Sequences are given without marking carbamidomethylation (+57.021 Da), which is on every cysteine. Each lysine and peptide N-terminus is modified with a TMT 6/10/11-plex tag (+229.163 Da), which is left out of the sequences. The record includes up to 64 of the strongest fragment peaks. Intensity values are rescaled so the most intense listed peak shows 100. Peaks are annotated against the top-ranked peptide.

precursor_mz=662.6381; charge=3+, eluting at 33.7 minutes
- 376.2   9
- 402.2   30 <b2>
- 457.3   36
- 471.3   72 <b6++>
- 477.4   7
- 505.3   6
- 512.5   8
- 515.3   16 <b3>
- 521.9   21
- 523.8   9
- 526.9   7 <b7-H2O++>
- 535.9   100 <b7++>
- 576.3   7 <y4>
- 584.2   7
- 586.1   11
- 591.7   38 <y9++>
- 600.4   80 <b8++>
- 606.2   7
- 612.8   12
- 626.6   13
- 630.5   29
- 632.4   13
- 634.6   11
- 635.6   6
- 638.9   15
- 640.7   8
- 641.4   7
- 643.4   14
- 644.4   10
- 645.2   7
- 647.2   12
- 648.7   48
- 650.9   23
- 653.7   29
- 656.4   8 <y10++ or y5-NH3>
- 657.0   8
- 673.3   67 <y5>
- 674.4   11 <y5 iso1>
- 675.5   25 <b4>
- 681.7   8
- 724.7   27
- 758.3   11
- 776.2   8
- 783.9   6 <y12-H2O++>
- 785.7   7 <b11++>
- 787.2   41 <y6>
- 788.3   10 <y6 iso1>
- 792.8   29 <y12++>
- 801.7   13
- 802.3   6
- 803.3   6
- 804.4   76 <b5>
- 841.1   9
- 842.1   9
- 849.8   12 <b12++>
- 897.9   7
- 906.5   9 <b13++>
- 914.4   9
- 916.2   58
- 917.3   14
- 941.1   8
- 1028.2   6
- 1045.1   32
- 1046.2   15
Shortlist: {"GDLCEHEENPCQLR": 0.99}
Modifications: only the fixed ones
Elemental formula: C77[13C]4H129N24[15N]O29S2
Calculated mass: 1984.8934 Da
Intensity explained: 51%
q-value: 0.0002
Protein: Basement membrane-specific heparan sulfate proteoglycan core protein (HSPG2, P98160)
Residues whose order the peaks leave open: G1-D2

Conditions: Taxonomy: Homo sapiens. The sample: run type: fraction series; material: hiPSC-derived pancreatic endocrine cells and adult pancreatic islets (mixed in TMT pool); extract: basic pH reversed-phase peptide fraction. Protein digestion was performed with trypsin. Mass spectrometer: Orbitrap Fusion. Fragmentation method: CID. Fragment m/z values are accurate only to about 0.5.